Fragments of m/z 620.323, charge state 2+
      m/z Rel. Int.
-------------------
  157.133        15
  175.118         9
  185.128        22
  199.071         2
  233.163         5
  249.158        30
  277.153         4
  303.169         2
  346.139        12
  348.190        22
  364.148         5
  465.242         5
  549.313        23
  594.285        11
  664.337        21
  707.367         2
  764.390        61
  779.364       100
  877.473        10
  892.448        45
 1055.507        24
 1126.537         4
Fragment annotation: 175.118: y(1) +R, 549.313: y(5), 664.337: y(6) +D, 779.364: y(7) +D, 892.448: y(8) +L, 1055.507: y(9) +Y, 1126.537: y(10) +A, 185.128: b(2) +LA, 348.190: b(3) +Y, 157.133: a(2), 249.158: internal YL-CO, 277.153: internal YL
Sequences that fit:
1. LAYLDDIFGGR | 0.99
Monoisotopic mass: 1238.6295 Da
Explained intensity: 74%
Bond coverage: 7 of 10
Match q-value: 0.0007
Stretches of unproven order: I7-G10

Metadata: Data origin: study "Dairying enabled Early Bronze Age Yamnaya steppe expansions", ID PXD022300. Recorded for this sample: organism: Homo sapiens; material: dental calculus (ancient). Protease used: trypsin. Note that the instrument was Q Exactive HF.